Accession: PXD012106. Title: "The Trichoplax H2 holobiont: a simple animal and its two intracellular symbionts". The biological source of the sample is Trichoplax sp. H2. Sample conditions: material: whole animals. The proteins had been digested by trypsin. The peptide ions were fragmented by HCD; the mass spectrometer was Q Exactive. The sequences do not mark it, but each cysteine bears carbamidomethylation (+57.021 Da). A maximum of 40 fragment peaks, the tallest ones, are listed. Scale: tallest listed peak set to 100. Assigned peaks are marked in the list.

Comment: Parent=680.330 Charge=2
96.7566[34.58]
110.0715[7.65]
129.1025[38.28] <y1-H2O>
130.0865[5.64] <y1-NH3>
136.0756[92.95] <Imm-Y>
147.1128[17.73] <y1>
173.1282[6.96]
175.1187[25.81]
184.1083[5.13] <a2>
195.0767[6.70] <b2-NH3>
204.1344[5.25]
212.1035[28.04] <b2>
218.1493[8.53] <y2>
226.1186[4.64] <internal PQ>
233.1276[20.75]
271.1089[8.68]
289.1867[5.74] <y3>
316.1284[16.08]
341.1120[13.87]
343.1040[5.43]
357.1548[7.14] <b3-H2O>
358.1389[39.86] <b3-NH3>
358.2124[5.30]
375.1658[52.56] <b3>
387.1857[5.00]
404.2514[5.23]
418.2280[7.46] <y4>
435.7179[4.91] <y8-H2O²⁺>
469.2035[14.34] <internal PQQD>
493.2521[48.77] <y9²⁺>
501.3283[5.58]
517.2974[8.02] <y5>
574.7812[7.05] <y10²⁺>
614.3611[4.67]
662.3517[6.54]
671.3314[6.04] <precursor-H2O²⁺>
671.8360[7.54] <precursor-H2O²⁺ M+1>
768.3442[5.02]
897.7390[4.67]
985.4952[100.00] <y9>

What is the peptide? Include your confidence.
NPYPQQDVEAAK [0.99]

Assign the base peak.
Peak at m/z 985.4952, assigned y9: the last 9 residues (PQQDVEAAK), charge 1+.